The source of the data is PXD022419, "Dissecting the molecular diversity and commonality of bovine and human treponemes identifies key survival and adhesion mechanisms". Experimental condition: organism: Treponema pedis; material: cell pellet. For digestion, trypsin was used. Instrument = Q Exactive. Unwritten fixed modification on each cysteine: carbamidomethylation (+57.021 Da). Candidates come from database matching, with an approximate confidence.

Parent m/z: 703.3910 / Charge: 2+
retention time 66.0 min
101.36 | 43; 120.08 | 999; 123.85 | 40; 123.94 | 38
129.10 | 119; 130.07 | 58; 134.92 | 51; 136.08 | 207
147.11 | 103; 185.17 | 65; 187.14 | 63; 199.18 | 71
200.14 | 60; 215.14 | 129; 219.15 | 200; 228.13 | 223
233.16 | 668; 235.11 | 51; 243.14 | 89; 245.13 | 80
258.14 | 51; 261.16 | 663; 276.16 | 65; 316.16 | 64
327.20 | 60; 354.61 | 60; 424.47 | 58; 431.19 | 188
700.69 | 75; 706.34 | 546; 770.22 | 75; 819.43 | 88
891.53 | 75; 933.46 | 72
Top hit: IFVINLPFADEK
Confidence in the match: 0.99
Molecular formula: C68H104N14O18 | Precursor error: +1.5 ppm | Share of listed intensity explained: 73% | Cleavages seen: 6 of 11 | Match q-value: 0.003 | Observed mass: 1404.767 Da | Stretches of unproven order: I1-F2, V3-I4, P7-D10
Ions assigned:
147.11	y1
276.16	y2
706.34	y6
819.43	y7
933.46	y8
261.16	b2
129.10	y1-H2O
258.14	y2-H2O
233.16	a2
200.14	int. IN-CO
228.13	int. IN
245.13	int. PF
316.16	int. PFA
431.19	int. PFAD
120.08	immonium F